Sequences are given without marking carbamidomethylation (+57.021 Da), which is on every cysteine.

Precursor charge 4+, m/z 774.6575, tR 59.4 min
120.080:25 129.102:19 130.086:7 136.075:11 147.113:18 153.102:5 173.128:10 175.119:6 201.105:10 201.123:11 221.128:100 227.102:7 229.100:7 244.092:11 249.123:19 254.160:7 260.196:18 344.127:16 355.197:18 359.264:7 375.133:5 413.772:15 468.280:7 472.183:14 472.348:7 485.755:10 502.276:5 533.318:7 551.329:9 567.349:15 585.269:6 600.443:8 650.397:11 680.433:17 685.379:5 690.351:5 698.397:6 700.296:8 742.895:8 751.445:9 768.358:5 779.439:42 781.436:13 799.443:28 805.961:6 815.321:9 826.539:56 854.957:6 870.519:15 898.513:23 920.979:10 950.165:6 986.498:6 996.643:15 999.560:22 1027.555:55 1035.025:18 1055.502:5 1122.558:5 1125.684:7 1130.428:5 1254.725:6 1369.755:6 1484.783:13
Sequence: TFPRPVTVEPMDQLDDEEGLPEKLVIK [0.99]
Modifications: none
Elemental formula: C138H223N33O45S
Calculated monoisotopic mass: 3094.5897 Da
Precursor error: +3.6 ppm
Matched intensity: 85%
Source protein: Non-POU domain-containing octamer-binding protein (NONO, Q15233)
Measured neutral mass: 3094.601 Da
Stretches of unproven order: T1-F2, P3-R4, P5-V6, D12-L14, G19-L20, P21-E22
Peak labels: 147.113 -> y1, 260.196 -> y2, 359.264 -> y3, 472.348 -> y4, 600.443 -> y5, 826.539 -> y7, 413.772 -> y7^2, 996.643 -> y9, 1125.684 -> y10, 1254.725 -> y11, 1369.755 -> y12, 685.379 -> y12^2, 1484.783 -> y13, 742.895 -> y13^2, 920.979 -> y16^2, 986.498 -> y17^2, 1035.025 -> y18^2, 690.351 -> y18^3, 249.123 -> b2, 502.276 -> b4, 698.397 -> b6, 799.443 -> b7, 898.513 -> b8, 1027.555 -> b9, 129.102 -> y1-H2O, 130.086 -> y1-NH3, 854.957 -> y15-NH3^2, 781.436 -> b7-H2O, 221.128 -> a2, 870.519 -> a8, 999.560 -> a9, 173.128 -> VT-CO internal, 201.105 -> PM-CO internal, 201.123 -> VT internal, 227.102 -> EP internal, 229.100 -> PM internal, 244.092 -> DQ internal, 254.160 -> PR internal, 344.127 -> PMD internal, 355.197 -> PEK internal, 375.133 -> MDQ internal, 468.280 -> LPEK internal, 472.183 -> PMDQ internal, 551.329 -> PRPVT internal, 567.349 -> PEKLV internal, 585.269 -> PMDQL internal, 650.397 -> PRPVTV internal, 680.433 -> PEKLVI internal, 700.296 -> PMDQLD internal, 120.080 -> imm(F)

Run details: Sample origin: Homo sapiens. Fragmented by HCD.